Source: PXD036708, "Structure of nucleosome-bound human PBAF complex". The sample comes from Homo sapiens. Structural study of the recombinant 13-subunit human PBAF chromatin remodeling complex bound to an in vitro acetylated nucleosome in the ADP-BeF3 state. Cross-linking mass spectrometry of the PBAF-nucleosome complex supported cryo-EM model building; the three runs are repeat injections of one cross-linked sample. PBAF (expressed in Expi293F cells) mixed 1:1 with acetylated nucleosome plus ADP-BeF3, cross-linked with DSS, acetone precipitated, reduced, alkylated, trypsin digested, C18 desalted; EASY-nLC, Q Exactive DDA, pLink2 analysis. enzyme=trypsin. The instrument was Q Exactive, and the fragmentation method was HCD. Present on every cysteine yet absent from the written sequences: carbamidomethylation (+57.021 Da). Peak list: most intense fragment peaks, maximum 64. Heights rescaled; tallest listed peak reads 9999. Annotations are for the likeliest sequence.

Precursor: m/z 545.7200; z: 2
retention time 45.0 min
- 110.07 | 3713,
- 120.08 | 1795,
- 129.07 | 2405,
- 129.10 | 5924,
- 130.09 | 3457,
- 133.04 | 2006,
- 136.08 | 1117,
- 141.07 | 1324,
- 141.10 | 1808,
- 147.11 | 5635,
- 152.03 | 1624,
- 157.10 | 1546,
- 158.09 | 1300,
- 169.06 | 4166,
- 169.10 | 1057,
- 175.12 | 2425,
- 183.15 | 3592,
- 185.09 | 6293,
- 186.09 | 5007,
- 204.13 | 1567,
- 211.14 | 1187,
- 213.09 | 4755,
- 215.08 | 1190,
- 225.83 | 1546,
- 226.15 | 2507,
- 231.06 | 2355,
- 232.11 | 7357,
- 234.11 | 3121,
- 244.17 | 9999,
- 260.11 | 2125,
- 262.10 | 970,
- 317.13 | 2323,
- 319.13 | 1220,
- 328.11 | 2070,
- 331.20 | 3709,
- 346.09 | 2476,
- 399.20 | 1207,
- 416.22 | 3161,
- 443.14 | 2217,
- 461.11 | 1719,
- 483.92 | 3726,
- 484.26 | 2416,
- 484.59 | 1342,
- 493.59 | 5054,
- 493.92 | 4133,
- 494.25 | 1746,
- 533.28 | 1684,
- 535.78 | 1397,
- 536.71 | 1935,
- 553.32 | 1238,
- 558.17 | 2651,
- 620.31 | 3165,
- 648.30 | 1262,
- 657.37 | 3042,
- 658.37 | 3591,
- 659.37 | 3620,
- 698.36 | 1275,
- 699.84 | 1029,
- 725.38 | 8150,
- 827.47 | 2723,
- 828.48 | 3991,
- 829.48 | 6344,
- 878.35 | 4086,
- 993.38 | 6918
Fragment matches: 129.10 y1-18, 130.09 y1-17, 147.11 y1, 185.09 a2, 213.09 b2, 226.15 y2-18, 244.17 y2, 328.11 b3, 331.20 y3, 346.09 internal-DDD, 443.14 b4, 461.11 internal-DDDD, 533.28 y5, 536.71 p-18(2+), 558.17 b5, 648.30 y6, 878.35 y8, 993.38 y9
Shortlist:
- PDDDDMASPK (99%)
Calculated mass: 1089.4285 Da; Mass error: -2.8 ppm; Explained intensity: 36%; Bonds covered: 8 of 9; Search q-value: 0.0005; Termini: one end was not made by the enzyme